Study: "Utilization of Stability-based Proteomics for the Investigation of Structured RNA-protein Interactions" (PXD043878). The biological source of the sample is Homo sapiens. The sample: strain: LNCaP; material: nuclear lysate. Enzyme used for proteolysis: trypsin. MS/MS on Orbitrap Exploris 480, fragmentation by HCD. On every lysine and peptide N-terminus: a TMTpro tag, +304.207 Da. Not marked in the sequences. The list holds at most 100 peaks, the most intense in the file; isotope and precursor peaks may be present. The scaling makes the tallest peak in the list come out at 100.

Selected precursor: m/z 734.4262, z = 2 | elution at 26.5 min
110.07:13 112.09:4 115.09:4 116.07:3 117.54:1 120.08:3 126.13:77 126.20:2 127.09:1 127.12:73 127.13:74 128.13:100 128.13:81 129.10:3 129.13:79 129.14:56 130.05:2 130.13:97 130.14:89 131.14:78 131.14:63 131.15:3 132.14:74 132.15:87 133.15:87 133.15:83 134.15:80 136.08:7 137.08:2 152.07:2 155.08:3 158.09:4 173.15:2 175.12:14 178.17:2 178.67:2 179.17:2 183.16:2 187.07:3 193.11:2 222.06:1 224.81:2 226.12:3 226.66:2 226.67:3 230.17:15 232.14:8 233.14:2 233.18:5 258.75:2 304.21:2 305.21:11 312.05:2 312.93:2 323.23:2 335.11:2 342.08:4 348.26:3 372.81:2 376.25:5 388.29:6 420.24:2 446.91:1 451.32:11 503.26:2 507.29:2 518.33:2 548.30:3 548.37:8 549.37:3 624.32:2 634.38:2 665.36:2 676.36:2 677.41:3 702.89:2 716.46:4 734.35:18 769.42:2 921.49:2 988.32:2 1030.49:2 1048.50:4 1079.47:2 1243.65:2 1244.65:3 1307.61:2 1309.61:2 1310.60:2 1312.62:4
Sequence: AMGTSPAPK
Chance of being right: 99%
Lower-ranked matches: none found
Formula: C52[13C]14H112N12[15N]4O18S; Calculated monoisotopic mass: 1466.8412 Da; Precursor mass error: -2.3 ppm; Share of listed intensity explained: 86%; Bond coverage: 6 of 8; Source protein: Phosphatidylinositol 4-phosphate 3-kinase C2 domain-containing subunit beta (PIK3C2B, O00750); Protein positions: 1483-1491; Measured neutral mass: 1466.838 Da
Fragment annotation: 126.13 reporter ion; 127.12 reporter ion; 127.13 reporter ion; 128.13 reporter ion; 128.13 reporter ion; 129.13 reporter ion; 129.14 reporter ion; 130.13 reporter ion; 130.14 reporter ion; 131.14 reporter ion; 131.14 reporter ion; 131.15 reporter ion; 132.14 reporter ion; 132.15 reporter ion; 133.15 reporter ion; 133.15 reporter ion; 134.15 reporter ion; 305.21 cleaved tag; 348.26 a1; 376.25 b1; 451.32 y1; 507.29 b2; 548.37 y2; 549.37 y2 13C; 665.36 b4; 716.46 y4